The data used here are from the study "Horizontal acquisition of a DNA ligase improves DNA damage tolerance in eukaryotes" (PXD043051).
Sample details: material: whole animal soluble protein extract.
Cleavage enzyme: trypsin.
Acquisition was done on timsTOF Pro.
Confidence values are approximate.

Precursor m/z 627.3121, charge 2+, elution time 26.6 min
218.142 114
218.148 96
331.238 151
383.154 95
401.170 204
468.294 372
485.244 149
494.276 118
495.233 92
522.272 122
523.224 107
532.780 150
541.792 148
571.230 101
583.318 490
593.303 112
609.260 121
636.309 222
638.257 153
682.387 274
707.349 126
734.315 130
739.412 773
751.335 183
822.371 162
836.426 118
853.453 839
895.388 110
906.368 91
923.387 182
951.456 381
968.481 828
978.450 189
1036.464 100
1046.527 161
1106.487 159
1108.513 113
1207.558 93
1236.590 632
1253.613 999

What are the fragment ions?
218.148 -> y(2) | 331.238 -> y(3) | 468.294 -> y(4) | 583.318 -> y(5) | 682.387 -> y(6) | 739.412 -> y(7) | 853.453 -> y(8) | 968.481 -> y(9) | 401.170 -> b(4) | 923.387 -> b(9) | 1036.464 -> b(10) | 836.426 -> y(8)-NH3 | 951.456 -> y(9)-NH3 | 532.780 -> y(10)-NH3++ | 383.154 -> b(4)-H2O | 906.368 -> b(9)-NH3 | 895.388 -> a(9) | 1253.613 -> precursor

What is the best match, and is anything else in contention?
GDLDNGVDHLAK
Conf.: confident

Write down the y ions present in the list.
y2, y3, y4, y5, y6, y7, y8 and y9.

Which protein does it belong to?
Mitochondrial import receptor subunit TOM20-like protein (XAT740_LOCUS38149, A0A815R8Z5, Adineta ricciae), residues 89 to 100 (other genes whose proteins hold it: 9).

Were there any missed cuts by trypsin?
Missed sites: 0.